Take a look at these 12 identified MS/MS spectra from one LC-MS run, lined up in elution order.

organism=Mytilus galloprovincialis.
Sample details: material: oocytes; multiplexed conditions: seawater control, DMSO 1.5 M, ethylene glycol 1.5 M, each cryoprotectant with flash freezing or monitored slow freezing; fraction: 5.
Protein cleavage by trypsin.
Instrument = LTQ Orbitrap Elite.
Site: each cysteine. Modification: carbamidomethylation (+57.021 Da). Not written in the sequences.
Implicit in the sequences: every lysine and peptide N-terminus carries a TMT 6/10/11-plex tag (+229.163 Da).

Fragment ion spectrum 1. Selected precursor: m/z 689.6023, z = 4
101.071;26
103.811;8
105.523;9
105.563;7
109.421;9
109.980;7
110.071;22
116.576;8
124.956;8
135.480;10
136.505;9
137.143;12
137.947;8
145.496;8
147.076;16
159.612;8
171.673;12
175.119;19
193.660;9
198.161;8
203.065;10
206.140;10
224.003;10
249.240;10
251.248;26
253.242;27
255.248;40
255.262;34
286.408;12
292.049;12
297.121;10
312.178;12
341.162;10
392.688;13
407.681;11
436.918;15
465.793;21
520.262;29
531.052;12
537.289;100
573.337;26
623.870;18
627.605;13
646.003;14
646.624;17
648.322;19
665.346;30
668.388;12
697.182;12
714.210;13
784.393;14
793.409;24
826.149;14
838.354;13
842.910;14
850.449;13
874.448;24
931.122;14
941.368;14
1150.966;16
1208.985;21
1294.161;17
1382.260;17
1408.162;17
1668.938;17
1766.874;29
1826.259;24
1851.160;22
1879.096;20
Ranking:
1) SQKQQSQQGSSDSQQQPQHR [high, 90%]
Fragment ions: 175.119 [y1+], 312.178 [y2+], 537.289 [y4+], 665.346 [y5+], 793.409 [y6+], 465.793 [b4++], 573.337 [b6++], 874.448 [b12++], 520.262 [y4-NH3+], 648.322 [y5-NH3+], 101.071 [Q immonium], 110.071 [H immonium]

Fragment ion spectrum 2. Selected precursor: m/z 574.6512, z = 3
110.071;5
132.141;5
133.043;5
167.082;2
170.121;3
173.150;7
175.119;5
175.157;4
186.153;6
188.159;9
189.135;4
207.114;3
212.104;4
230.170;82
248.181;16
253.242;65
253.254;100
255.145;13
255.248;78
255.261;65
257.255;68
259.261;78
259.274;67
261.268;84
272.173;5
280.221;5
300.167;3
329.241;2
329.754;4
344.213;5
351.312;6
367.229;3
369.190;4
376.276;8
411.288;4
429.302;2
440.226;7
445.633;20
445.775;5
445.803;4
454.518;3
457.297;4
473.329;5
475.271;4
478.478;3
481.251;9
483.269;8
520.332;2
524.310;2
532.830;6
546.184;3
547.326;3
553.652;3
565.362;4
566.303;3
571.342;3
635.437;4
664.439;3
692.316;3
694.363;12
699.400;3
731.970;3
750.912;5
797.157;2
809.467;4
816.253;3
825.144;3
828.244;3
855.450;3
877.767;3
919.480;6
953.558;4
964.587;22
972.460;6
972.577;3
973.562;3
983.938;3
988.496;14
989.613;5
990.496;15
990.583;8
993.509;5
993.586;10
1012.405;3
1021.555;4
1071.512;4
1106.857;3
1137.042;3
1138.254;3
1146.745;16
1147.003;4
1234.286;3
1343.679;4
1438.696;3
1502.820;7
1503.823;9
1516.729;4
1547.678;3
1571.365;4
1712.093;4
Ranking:
1) KVYDQM(+15.99)PNPR [high, 90%]
Fragment ions: 175.119 [y1+], 272.173 [y2+], 483.269 [y4+], 964.587 [b4+], 255.145 [y2-NH3+], 369.190 [y3-NH3+], 566.303 [y5-CH4SO+], 694.363 [y6-CH4SO+], 230.170 [tag ion]

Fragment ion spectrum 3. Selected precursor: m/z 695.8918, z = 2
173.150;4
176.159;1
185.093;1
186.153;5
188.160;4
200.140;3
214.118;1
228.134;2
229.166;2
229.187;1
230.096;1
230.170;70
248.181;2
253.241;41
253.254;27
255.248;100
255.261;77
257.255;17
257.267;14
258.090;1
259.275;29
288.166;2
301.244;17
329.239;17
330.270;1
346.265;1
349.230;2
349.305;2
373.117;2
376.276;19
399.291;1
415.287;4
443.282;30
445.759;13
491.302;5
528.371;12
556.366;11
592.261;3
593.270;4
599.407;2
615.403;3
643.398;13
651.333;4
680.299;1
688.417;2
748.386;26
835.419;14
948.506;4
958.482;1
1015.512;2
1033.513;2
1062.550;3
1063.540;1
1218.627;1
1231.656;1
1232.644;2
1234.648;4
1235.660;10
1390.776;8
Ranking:
1) VNISPCDK [very high, 99%]
Fragment ions: 376.276 [y1+], 491.302 [y2+], 651.333 [y3+], 748.386 [y4+], 835.419 [y5+], 948.506 [y6+], 1062.550 [y7+], 329.239 [b1+], 443.282 [b2+], 556.366 [b3+], 643.398 [b4+], 1015.512 [b7+], 301.244 [a1+], 415.287 [a2+], 528.371 [a3+], 615.403 [a4+], 1390.776 [precursor+], 373.117 [int. PCD], 230.170 [tag ion]

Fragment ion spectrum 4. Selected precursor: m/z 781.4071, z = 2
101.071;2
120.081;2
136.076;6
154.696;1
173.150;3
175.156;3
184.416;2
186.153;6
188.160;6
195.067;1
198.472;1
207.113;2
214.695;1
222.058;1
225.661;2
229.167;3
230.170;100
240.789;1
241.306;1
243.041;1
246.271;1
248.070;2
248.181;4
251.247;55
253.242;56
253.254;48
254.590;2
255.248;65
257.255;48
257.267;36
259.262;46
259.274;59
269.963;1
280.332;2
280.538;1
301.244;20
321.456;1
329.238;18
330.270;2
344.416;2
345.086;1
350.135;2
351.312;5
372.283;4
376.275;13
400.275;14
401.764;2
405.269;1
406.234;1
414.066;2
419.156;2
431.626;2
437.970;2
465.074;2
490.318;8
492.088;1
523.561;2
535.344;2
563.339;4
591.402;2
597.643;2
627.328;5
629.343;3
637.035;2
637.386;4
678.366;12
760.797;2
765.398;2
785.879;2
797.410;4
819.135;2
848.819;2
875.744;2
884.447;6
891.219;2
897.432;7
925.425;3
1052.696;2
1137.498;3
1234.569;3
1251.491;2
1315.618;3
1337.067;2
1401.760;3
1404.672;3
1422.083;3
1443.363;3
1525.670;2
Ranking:
1) VAYDSCFNK [very high, 99%]
Fragment ions: 376.275 [y1+], 490.318 [y2+], 637.386 [y3+], 797.410 [y4+], 884.447 [y5+], 329.238 [b1+], 400.275 [b2+], 563.339 [b3+], 678.366 [b4+], 765.398 [b5+], 925.425 [b6+], 301.244 [a1+], 372.283 [a2+], 535.344 [a3+], 897.432 [a6+], 120.081 [F immonium], 136.076 [Y immonium], 230.170 [tag ion]

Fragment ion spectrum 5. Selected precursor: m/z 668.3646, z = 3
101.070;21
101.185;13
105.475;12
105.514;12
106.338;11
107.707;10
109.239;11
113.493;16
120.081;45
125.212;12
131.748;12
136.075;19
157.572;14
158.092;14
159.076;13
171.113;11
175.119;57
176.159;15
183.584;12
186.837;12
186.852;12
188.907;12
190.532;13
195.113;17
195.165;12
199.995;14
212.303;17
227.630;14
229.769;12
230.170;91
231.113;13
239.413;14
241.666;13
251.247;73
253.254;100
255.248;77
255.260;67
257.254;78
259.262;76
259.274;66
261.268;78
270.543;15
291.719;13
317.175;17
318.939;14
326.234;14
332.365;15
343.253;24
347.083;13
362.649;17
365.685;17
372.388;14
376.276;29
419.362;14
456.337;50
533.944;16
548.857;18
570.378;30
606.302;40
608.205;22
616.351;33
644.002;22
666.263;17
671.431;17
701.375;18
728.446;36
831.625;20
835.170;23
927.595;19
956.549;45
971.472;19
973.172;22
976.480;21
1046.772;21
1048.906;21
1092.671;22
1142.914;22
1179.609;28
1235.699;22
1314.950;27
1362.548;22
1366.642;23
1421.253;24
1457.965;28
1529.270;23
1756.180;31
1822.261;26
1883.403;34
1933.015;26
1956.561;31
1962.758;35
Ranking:
1) LLNTGLDAEQLATCVR [high, 90%]
Fragment ions: 175.119 [y1+], 606.302 [y5+], 976.480 [y8+], 343.253 [b1+], 456.337 [b2+], 570.378 [b3+], 671.431 [b4+], 728.446 [b5+], 956.549 [b7+], 158.092 [y1-NH3+], 701.375 [y6-H2O+], 101.070 [Q immonium], 230.170 [tag ion]

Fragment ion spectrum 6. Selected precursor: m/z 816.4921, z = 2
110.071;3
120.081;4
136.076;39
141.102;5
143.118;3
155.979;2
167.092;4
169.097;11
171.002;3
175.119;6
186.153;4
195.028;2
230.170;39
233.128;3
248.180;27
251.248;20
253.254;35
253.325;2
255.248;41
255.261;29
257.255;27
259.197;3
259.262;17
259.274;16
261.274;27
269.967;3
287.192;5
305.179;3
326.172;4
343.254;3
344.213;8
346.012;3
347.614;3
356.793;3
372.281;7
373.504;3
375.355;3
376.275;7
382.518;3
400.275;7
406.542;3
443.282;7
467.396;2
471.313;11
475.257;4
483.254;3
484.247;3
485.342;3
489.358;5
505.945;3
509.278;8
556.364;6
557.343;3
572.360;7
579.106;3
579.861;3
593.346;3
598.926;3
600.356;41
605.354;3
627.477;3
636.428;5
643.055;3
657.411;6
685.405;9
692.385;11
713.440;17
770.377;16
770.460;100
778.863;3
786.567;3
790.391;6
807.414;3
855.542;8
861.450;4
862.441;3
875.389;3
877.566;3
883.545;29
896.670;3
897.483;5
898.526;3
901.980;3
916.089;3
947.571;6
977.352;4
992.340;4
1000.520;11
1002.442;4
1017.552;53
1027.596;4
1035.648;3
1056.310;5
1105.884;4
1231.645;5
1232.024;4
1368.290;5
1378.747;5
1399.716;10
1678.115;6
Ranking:
1) NVLEPDVFLK [high, 90%]
Fragment ions: 376.275 [y1+], 489.358 [y2+], 636.428 [y3+], 947.571 [y6+], 344.213 [b1+], 443.282 [b2+], 556.364 [b3+], 685.405 [b4+], 897.483 [b6+], 657.411 [a4+], 120.081 [F immonium], 230.170 [tag ion]

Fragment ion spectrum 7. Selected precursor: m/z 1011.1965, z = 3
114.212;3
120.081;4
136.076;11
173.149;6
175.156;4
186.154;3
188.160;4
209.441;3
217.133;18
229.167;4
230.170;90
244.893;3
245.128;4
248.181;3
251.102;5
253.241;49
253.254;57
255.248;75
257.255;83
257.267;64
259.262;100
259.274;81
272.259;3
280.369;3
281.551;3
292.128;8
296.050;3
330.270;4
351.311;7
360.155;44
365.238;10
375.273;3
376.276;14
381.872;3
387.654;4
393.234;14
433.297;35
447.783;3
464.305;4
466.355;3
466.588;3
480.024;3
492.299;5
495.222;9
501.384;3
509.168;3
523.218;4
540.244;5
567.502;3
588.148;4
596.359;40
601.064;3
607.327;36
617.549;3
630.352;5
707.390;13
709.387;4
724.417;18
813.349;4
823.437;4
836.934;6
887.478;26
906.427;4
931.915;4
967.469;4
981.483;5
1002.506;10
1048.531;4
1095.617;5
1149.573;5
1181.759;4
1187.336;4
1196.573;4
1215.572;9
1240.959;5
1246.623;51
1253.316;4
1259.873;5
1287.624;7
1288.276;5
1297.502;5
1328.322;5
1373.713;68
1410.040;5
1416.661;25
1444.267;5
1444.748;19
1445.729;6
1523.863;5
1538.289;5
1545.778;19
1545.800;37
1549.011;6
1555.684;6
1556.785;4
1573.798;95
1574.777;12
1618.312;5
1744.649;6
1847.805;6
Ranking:
1) YVDKMYDAEVIPFDYQYGK [very high, 99%]
Fragment ions: 376.276 [y1+], 433.297 [y2+], 596.359 [y3+], 724.417 [y4+], 887.478 [y5+], 1002.506 [y6+], 1149.573 [y7+], 1246.623 [y8+], 393.234 [b1+], 492.299 [b2+], 607.327 [b3+], 1095.617 [b5+], 1373.713 [b7+], 1444.748 [b8+], 1573.798 [b9+], 836.934 [b10++], 707.390 [y4-NH3+], 365.238 [a1+], 464.305 [a2+], 1545.800 [a9+], 360.155 [int. PFD], 523.218 [int. PFDY], 120.081 [F immonium], 136.076 [Y immonium], 230.170 [tag ion]

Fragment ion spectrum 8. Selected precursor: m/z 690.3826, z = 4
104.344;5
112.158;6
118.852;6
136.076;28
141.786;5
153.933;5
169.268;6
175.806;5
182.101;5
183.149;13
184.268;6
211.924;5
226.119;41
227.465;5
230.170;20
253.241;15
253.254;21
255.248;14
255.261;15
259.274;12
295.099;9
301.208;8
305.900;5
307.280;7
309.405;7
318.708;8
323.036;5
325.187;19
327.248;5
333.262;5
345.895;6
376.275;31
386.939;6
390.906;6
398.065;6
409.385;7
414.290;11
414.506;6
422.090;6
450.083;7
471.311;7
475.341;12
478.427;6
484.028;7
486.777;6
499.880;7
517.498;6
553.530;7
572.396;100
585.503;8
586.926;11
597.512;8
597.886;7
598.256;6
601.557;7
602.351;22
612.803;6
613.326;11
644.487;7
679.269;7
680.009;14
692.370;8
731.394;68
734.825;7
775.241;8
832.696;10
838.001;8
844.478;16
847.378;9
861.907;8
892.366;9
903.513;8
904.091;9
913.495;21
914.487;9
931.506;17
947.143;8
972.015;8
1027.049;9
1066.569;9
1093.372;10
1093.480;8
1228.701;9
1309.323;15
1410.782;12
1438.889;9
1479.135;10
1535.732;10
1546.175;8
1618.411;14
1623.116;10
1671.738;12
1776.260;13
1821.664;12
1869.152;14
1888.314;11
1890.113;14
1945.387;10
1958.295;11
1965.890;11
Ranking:
1) ALGMEISYPQVISDDAGPLPVK [high, 90%]
Fragment ions: 376.275 [y1+], 475.341 [y2+], 572.396 [y3+], 301.208 [b1+], 414.290 [b2+], 471.311 [b3+], 602.351 [b4+], 731.394 [b5+], 844.478 [b6+], 931.506 [b7+], 913.495 [b7-H2O+], 903.513 [a7+], 226.119 [int. AGP], 325.187 [int. PQV], 136.076 [Y immonium], 230.170 [tag ion]

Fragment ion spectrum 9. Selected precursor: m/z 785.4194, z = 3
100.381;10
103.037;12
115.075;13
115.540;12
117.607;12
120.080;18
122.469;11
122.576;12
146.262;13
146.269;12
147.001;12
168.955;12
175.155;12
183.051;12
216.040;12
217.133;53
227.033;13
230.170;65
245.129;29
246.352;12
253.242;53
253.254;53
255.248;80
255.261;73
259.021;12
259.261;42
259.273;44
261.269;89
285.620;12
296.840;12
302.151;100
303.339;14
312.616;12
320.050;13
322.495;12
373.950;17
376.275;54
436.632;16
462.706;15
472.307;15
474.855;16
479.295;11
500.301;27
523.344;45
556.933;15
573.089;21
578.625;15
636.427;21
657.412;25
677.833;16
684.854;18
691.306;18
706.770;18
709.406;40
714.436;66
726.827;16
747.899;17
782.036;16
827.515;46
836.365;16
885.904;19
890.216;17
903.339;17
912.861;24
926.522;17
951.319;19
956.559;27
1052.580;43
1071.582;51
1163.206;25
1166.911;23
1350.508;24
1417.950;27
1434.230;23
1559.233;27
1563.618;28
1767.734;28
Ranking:
1) LVQSGIEDCVMALGFEK [high, 85%]
Fragment ions: 376.275 [y1+], 709.406 [y4+], 657.412 [b4+], 714.436 [b5+], 827.515 [b6+], 956.559 [b7+], 1071.582 [b8+], 120.080 [F immonium], 230.170 [tag ion]

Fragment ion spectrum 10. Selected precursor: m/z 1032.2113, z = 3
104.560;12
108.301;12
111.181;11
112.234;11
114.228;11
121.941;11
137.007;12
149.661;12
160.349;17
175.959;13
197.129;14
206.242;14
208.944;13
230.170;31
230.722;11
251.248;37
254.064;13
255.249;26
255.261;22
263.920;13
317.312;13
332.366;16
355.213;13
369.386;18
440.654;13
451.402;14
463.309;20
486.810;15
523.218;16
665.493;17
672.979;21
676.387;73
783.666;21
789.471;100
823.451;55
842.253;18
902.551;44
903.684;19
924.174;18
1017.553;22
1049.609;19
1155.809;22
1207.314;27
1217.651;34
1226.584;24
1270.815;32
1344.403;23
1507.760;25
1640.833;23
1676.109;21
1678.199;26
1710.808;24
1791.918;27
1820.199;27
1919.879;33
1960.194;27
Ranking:
1) FAIDLIAEDPVVVCEASNVWSSSK [high, 90%]
Fragment ions: 463.309 [y2+], 823.451 [y5+], 676.387 [b4+], 789.471 [b5+], 902.551 [b6+], 1217.651 [b9+], 230.170 [tag ion]

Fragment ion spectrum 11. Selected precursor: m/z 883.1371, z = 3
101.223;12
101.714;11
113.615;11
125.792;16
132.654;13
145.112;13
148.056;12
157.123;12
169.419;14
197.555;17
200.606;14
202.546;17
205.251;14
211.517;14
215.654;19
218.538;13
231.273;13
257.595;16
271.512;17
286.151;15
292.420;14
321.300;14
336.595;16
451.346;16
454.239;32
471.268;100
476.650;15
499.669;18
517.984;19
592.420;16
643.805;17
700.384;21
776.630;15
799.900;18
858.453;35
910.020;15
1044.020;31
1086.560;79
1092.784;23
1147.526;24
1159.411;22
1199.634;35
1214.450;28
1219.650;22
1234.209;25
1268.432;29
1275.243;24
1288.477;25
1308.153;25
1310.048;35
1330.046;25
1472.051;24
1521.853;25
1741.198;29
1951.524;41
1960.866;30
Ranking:
1) QLDNTGLDLLQTMLIYDPAQR [high, 90%]
Fragment ions: 471.268 [y4+], 700.384 [b4+], 858.453 [b6+], 1086.560 [b8+], 286.151 [y2-NH3+], 454.239 [y4-NH3+]

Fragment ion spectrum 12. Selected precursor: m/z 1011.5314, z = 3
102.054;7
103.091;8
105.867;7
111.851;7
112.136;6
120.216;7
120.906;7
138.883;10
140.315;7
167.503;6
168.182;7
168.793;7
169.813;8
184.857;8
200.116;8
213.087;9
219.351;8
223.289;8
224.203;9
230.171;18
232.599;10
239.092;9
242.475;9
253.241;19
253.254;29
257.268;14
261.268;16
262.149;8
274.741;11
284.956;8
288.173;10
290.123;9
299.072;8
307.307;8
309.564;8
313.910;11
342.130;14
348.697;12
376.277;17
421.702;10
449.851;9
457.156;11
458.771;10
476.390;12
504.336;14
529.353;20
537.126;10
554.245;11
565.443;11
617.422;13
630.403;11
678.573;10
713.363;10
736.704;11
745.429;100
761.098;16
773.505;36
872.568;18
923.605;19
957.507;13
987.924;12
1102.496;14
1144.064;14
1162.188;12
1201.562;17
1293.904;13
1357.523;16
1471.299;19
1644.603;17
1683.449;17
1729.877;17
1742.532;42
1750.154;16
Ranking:
1) VTVTDPDEDEDDLCTILVGVLQK [high, 90%]
Fragment ions: 376.277 [y1+], 504.336 [y2+], 617.422 [y3+], 773.505 [y5+], 872.568 [y6+], 529.353 [b3+], 630.403 [b4+], 745.429 [b5+], 957.507 [b7+], 1201.562 [b9+], 342.130 [int. PDE], 457.156 [int. DPDE], 102.054 [E immonium], 230.171 [tag ion]